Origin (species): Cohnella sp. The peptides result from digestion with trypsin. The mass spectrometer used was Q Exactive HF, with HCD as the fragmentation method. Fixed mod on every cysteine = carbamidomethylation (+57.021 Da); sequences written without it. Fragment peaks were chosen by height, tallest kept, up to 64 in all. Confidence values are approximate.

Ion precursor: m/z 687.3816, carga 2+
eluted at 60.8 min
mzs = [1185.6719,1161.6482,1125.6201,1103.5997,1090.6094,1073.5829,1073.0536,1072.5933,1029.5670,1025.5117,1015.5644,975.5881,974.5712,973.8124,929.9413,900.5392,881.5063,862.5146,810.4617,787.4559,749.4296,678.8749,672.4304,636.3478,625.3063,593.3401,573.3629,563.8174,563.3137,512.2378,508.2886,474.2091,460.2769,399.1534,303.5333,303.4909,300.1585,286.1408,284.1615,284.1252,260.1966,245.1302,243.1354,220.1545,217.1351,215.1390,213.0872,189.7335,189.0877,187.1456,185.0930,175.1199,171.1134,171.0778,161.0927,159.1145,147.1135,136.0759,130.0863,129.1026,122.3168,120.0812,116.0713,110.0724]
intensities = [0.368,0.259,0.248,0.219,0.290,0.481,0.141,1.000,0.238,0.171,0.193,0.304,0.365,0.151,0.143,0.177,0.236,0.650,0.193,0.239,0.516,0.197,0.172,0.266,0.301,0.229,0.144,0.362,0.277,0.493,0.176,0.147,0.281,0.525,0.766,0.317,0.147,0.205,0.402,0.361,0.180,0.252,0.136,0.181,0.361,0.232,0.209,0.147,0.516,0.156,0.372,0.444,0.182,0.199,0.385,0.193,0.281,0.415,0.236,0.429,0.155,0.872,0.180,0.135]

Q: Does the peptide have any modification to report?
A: No, none.

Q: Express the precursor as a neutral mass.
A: 1372.749 Da, i.e. (m/z − 1.00728) × 2.

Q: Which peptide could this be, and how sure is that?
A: DPADLLIQGLYR
Assignment confidence: probable, 90%

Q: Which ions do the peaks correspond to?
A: [(175.1199, "y1 +R"), (508.2886, "y4 +GLY"), (636.3478, "y5 +Q"), (749.4296, "y6 +I"), (862.5146, "y7 +L"), (975.5881, "y8 +L"), (1090.6094, "y9 +D"), (1161.6482, "y10 +A"), (213.0872, "b2 +DP"), (284.1252, "b3 +A"), (399.1534, "b4 +D"), (512.2378, "b5 +L"), (1073.5829, "y9-NH3"), (185.0930, "a2"), (678.8749, "parent-NH3^2"), (300.1585, "internal ADL"), (136.0759, "imm Y")]

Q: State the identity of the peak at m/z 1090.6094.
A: What appears at m/z 1090.6094 is y9, namely the last 9 residues (DLLIQGLYR), charge 1+.